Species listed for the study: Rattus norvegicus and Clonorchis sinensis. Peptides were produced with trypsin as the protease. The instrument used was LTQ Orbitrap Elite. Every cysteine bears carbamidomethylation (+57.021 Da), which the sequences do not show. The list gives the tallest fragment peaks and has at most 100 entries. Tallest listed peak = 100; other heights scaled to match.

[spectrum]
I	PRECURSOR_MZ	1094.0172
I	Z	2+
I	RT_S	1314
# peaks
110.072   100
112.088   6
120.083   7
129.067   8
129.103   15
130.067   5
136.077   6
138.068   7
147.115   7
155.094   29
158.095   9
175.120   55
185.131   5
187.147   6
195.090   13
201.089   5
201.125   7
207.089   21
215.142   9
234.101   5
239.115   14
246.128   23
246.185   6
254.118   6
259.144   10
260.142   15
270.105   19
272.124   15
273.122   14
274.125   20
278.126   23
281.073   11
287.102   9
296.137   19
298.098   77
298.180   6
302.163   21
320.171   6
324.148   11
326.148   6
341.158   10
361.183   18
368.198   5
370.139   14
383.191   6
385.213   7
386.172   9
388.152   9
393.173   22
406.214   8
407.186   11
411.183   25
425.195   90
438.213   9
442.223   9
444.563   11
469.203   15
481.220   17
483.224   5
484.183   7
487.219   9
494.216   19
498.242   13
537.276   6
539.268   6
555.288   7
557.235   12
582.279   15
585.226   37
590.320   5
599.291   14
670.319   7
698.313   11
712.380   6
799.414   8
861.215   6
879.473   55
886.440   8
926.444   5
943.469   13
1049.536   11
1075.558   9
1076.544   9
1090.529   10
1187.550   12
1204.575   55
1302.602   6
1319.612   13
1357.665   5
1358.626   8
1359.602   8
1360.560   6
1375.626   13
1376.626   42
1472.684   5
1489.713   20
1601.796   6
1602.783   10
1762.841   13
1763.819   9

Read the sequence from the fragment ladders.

The precursor's neutral mass is 2186.020 Da, given m/z 1094.0172 and charge 2+.

Start at 19.018 (water plus a proton) and follow the y series from the C-terminus:
y1 175.120: +156.102 = R
y? 361.183: +186.063 = a gap that may be W, or A + D, or E + G (this step gives no order)
y? 498.242: +137.059 = H
y? 599.291: +101.049 = T
y? 712.380: +113.089 = L/I
y? 799.414: +87.034 = S
y? 886.440: +87.026 = S
y? 943.469: +57.029 = G
y? 1090.529: +147.060 = F
y? 1204.575: +114.046 = N
y? 1319.612: +115.037 = a mass that would fit D
y? 1376.626: +57.014 = G
y? 1489.713: +113.087 = L/I
y? 1602.783: +113.070 = L/I
Whole peptide (MH+) minus the last y ion: 584.24 = a gap, left open

With a proton (1.007) as the starting point, the b ladder from the N-terminus reads:
b? 425.195: +424.188 = a gap, left open
b? 585.226: +160.031 = C(+57.02)
b? 698.313: +113.087 = L/I

Together the steps give [424.188]CLLG[115.037]NFGSSLTH[186.063]R, with each open stretch written as its mass. Read L as L or I.

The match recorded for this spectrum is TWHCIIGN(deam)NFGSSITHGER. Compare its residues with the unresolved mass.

424.188 = TWH (calculated 424.186)
115.037 = N(deam) (calculated 115.027)
186.063 = GE (calculated 186.064)
The whole peptide comes to 2185.996 Da, against 2186.020 measured.

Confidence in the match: near certain
Explained peaks: 110.072 -> immonium H; 425.195 -> b3; 298.098 -> internal-HC; 175.120 -> y1; 1204.575 -> y11; 1376.626 -> y13; 585.226 -> b4; 411.183 -> internal-HCI; 246.128 -> internal-CI-CO; 278.126 -> internal-THG-H2O; 1489.713 -> y14; 274.125 -> internal-CI; 296.137 -> internal-THG; 270.105 -> internal-HC-CO; 361.183 -> y3; 481.220 -> y4-NH3; 260.142 -> a2; 239.115 -> internal-TH; 599.291 -> y5; 195.090 -> internal-HG; 498.242 -> y4; 1319.612 -> y12; 1762.841 -> y16; 943.469 -> y9; 557.235 -> a4; 1187.550 -> y11-NH3; 407.186 -> b3-H2O; 324.148 -> internal-WH; 698.313 -> b5; 1090.529 -> y10; 1602.783 -> y15; 287.102 -> internal-GN(deam)N; 158.095 -> y1-NH3; 215.142 -> internal-IT; 1358.626 -> y13-H2O; 886.440 -> y8; 1359.602 -> y13-NH3; 799.414 -> y7; 120.083 -> immonium F; 201.125 -> internal-SI; 670.319 -> a5; 112.088 -> immonium R-NH3; 1302.602 -> y12-NH3; 712.380 -> y6; 187.147 -> internal-IT-CO; 926.444 -> y9-NH3; 1472.684 -> y14-NH3